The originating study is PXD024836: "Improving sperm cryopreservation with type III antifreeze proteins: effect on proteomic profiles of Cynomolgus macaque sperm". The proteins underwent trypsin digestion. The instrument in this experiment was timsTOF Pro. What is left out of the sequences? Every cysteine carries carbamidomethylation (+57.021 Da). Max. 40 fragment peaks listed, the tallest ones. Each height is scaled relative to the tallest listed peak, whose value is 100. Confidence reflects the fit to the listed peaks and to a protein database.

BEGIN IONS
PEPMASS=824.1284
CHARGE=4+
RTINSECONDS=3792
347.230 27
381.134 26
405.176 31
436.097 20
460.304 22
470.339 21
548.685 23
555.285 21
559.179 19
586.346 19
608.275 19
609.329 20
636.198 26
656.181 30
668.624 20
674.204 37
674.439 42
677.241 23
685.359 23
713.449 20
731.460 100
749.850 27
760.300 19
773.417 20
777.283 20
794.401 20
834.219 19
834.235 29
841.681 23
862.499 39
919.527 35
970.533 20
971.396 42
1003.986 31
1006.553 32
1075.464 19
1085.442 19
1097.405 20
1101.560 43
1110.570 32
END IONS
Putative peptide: [-18.0106]-EAESCDCLQGFQLTHSLGGGTGSGMGTLLISK
Match confidence: speculative
Close rivals: [-18.0106]-EAESCDCLQGFQLTHSLGGGTGSGMGTLLLSK - speculative
These differ only by I and L, which have the same mass.
Neutral mass: 3292.484 Da
Peak identities, assuming the first: 347.230 (y3) | 460.304 (y4) | 674.439 (y6) | 731.460 (y7) | 862.499 (y8) | 919.527 (y9) | 1006.553 (y10) | 559.179 (b5) | 674.204 (b6) | 834.235 (b7) | 713.449 (y7-H2O) | 1101.560 (y23-NH3^2) | 381.134 (b4-H2O) | 971.396 (b17-NH3^2)